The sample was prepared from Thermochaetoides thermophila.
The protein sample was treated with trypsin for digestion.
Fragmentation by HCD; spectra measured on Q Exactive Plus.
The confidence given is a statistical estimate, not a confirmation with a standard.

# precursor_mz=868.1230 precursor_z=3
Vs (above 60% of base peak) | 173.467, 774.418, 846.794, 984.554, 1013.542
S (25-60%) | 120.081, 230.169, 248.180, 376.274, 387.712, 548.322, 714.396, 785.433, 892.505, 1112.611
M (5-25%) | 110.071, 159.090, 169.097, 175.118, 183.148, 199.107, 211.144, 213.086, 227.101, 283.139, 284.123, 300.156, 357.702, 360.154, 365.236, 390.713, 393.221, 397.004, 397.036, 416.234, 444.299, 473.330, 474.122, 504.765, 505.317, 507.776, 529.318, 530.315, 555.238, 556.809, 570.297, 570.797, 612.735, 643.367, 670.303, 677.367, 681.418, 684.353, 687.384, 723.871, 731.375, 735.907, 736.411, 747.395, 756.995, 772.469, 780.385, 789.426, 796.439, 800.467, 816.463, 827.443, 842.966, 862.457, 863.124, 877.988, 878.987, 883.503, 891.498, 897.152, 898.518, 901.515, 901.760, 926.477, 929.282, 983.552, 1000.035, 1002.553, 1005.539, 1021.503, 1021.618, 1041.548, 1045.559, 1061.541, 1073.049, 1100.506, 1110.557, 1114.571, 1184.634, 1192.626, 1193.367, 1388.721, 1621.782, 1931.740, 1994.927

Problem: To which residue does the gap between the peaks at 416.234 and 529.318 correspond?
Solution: The match is leucine or isoleucine (L/I): gap 113.084, residue mass 113.084.

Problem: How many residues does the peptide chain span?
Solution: It has 21 residues.

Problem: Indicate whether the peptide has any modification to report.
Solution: Yes, it has a TMT 6/10/11-plex tag on the N-terminus and a TMT 6/10/11-plex tag on K21.

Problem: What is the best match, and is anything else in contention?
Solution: [TMT6plex]-GEIGGAALDVFETEPLPEGDK[TMT6plex] (firm)

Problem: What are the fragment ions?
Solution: {"984.55": "y7", "1013.54": "b9", "774.42": "y5", "230.17": "intact tag", "785.43": "b7", "376.27": "y1", "714.40": "b6", "1112.61": "b10", "387.71": "y5++", "548.32": "y3", "120.08": "imm(F)", "862.46": "prec-NH3+++", "898.52": "b8", "284.12": "int. PEG", "677.37": "y4", "1388.72": "b12", "416.23": "b2", "530.32": "y3-H2O", "529.32": "b3", "300.16": "int. EIG"}